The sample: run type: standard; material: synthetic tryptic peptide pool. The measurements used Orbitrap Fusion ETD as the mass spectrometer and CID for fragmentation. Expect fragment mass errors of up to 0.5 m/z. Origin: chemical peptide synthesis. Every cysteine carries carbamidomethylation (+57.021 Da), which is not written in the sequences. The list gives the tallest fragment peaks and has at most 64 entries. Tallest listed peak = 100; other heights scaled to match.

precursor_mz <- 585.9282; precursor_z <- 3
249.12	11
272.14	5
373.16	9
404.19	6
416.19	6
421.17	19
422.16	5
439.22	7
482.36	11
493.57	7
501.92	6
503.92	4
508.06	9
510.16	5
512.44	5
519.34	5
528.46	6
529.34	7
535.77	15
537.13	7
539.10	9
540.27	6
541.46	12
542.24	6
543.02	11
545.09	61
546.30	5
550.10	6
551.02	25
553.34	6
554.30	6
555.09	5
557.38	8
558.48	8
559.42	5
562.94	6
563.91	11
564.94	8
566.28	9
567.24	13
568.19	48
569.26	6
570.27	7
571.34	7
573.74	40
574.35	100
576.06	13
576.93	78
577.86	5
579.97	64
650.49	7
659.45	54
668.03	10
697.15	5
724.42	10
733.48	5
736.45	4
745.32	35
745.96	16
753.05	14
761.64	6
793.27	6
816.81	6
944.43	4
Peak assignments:
404.19: y4
541.46: y5
659.45: y12++
745.32: y14++
543.02: y15+++
439.22: b4
733.48: b13++
249.12: b2-H2O
421.17: b4-H2O
668.03: b12-H2O++
724.42: b13-H2O++
753.05: b14-H2O++
482.36: y9++ or b9++
551.02: b10++ or b15+++
579.97: parent-H2O+++
422.16: b4-H2O M+1
Candidate: EHGDPQEGLHDHLGQS
Estimated confidence: 99%
Formula: C72H106N24O28
Backbone bonds with an ion: 6 of 15
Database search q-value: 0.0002
Peptide ends: one end was not made by the enzyme
Stretches of unproven order: G3-D4, P5-D11, G14-S16